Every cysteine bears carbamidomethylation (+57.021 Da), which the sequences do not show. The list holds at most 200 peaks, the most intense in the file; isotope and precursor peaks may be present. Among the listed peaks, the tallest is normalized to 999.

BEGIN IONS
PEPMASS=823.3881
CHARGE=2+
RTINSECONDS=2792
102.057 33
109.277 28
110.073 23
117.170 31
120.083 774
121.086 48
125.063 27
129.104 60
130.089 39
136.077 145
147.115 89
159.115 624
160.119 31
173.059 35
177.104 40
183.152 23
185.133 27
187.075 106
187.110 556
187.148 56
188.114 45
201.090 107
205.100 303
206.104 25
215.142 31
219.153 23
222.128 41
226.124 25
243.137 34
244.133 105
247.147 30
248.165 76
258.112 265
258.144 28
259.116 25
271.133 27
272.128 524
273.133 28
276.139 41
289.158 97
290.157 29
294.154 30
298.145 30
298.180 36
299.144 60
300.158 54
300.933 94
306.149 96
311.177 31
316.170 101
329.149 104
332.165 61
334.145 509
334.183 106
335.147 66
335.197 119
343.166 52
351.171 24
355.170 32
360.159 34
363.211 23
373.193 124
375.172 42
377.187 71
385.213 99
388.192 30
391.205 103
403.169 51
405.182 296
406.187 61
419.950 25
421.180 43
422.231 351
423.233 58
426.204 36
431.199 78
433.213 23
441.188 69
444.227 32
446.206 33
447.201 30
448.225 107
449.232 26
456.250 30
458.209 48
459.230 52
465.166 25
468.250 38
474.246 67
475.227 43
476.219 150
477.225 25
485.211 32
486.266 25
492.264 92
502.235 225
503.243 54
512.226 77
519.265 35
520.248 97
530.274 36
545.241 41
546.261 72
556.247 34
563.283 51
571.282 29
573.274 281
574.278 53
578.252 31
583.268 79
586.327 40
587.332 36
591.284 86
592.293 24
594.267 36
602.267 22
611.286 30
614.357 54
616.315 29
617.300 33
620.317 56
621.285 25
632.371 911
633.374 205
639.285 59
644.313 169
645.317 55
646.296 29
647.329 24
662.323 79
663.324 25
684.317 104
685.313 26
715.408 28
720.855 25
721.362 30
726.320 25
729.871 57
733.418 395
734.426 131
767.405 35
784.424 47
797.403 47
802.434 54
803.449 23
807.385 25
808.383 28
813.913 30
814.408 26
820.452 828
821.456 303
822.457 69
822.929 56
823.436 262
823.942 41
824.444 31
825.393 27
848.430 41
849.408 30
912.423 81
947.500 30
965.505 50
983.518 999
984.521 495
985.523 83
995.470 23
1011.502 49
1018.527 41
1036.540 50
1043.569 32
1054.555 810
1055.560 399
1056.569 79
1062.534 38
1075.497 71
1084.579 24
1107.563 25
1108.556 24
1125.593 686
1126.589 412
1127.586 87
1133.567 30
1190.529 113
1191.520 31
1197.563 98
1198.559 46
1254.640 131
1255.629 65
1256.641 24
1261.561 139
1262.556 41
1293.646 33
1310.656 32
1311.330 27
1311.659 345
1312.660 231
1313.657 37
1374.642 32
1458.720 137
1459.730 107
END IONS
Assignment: DGVIADYDITAAM(ox)M(ox)K (0.90)
Modifications: oxidation on M13 and oxidation on M14 | Formula: C69H112N16O26S2 | Mass error: +14.7 ppm | Protein: Cell shape-determining protein MreB (mreB, A0A1D2KDI7) | Residues: 70-84 | Residues the ladder does not order: D1-G2
Peak annotations: b3 272.128, imm Y 136.077, y11 1261.561, y10 1190.529, a3 244.133, y6 684.317, b4 385.213, y11-CH4SO 1197.563, y1 147.115, y8 912.423, y5 583.268, y4 512.226, y9 1075.497, y3 441.188, y1-H2O 129.104, y6-CH4SO 620.317, y9-CH4SO 1011.502, y7 797.403, y11-CH4SO 13C 1198.559, y8-CH4SO 848.430, y11 13C 1262.556, y2-H2O 276.139, y1-NH3 130.089, b2 173.059, y5-CH4SO 519.265, y12 1374.642, y12-CH4SO 1310.656, y2 294.154, b5 456.250, b6 571.282, b3 13C 273.133
Likely interfering peptide: SVFGEAAYSTPISSTK/2 at m/z 822.92, with b2 187.110, y2 248.165, b3 334.183, y3 335.197, b4 391.205, y4 422.231, b5 520.248, b6 591.284, y6 632.371, b7 662.323, y7 733.418, y8 820.452, b8 825.393, y9 983.518, y10 1054.555, y11 1125.593, y12 1254.640, y13 1311.659

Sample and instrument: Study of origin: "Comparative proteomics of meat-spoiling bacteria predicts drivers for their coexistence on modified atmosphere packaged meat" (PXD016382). Experimental condition: material: bacterial cells; medium: meat simulation medium; time: exponential growth phase. Enzyme used for proteolysis: trypsin. Instrument = Q Exactive HF-X; fragmentation = HCD.